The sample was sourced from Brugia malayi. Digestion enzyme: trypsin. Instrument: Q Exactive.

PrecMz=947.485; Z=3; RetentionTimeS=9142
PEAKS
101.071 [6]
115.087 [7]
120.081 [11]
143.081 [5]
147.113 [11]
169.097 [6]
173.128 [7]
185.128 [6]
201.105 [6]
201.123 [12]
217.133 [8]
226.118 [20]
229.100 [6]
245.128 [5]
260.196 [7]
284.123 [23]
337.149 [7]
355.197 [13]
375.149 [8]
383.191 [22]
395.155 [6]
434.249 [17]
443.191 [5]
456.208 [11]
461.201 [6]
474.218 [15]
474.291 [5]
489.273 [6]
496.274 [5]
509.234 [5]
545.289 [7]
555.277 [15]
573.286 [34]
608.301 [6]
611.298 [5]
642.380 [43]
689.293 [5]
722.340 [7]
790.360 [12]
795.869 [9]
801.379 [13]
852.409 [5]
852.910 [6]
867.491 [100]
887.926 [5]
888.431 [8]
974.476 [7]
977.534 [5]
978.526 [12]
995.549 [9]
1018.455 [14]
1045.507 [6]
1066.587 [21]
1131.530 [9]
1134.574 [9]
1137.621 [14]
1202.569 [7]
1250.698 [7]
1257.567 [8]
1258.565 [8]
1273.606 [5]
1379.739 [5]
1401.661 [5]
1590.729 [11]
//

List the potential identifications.
#1 VTGTDVPMPFSESLEIAAQPQPADVIK, confident

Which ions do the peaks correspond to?
y1 = 147.113, y2 = 260.196, y4 = 474.291, y6 = 642.380, y8 = 867.491, y8++ = 434.249, y9 = 995.549, y10 = 1066.587, y11 = 1137.621, y12 = 1250.698, y13 = 1379.739, y21++ = 1134.574, b2 = 201.123, b5 = 474.218, b6 = 573.286, b8 = 801.379, b10 = 1045.507, b15 = 1590.729, y9-H2O = 977.534, y9-NH3 = 978.526, y9-H2O++ = 489.273, b5-H2O = 456.208, b6-H2O = 555.277, a2 = 173.128, a6 = 545.289, internal-AA-CO = 115.087, internal-AA = 143.081, internal-PA = 169.097, internal-IA = 185.128, internal-PM-CO = 201.105, internal-PF-CO = 217.133, internal-QP = 226.118, internal-PM = 229.100, internal-PF = 245.128, internal-PAD = 284.123, internal-TGTD = 375.149, internal-PADV = 383.191, internal-DVPM = 443.191, internal-PFSE = 461.201, internal-PADVI = 496.274, internal-PQPAD = 509.234, internal-PQPADV = 608.301, internal-PMPFSE = 689.293, immonium Q = 101.071, immonium F = 120.081

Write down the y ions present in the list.
y1, y2, y4, y6, y8, y9, y10, y11, y12, y13 and y21.

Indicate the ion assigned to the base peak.
m/z: 867.491 | Ion: y8 | Description: the last 8 residues (PQPADVIK), charge 1+

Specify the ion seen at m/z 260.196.
At m/z 260.196 the ion is y2, which denotes the last 2 residues (IK), charge 1+.

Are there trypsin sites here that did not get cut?
Zero.